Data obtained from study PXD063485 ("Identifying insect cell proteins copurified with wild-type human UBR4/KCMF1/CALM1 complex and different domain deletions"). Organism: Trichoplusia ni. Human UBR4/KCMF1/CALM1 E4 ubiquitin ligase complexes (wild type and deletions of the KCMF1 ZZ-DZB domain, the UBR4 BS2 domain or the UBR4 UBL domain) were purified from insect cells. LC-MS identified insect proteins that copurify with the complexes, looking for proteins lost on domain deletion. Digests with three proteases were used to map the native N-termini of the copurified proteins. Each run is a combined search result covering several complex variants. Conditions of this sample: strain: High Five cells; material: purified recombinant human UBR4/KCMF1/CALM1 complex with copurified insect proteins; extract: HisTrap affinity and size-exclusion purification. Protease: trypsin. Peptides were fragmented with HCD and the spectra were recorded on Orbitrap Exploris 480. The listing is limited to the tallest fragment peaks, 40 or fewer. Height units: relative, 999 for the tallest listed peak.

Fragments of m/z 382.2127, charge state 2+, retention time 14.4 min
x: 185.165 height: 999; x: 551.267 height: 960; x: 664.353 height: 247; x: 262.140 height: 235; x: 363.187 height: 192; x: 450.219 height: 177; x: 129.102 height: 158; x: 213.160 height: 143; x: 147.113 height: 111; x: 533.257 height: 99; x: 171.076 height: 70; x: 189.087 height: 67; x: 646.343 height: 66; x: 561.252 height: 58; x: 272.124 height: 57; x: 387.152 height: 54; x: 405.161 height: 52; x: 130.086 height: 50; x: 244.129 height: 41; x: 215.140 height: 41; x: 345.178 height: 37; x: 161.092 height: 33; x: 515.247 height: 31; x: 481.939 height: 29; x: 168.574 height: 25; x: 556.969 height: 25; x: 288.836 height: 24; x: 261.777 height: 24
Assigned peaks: 129.102 [y1-H2O] | 130.086 [y1-NH3] | 147.113 [y1] | 161.092 [internal TS-CO] | 171.076 [internal TS-H2O] | 185.165 [a2] | 189.087 [internal TS] | 213.160 [b2] | 215.140 [internal IT] | 244.129 [y2-H2O] | 262.140 [y2] | 345.178 [y3-H2O] | 363.187 [y3] | 405.161 [internal TSTD] | 450.219 [y4] | 533.257 [y5-H2O] | 551.267 [y5] | 646.343 [y6-H2O] | 664.353 [y6]
Putative peptide: VITSTDK
Conf.: near certain, 99%
Not ruled out: n/a
Formula: C32H58N8O13
Mass error: -1.9 ppm
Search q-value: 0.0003
Neutral mass: 762.411 Da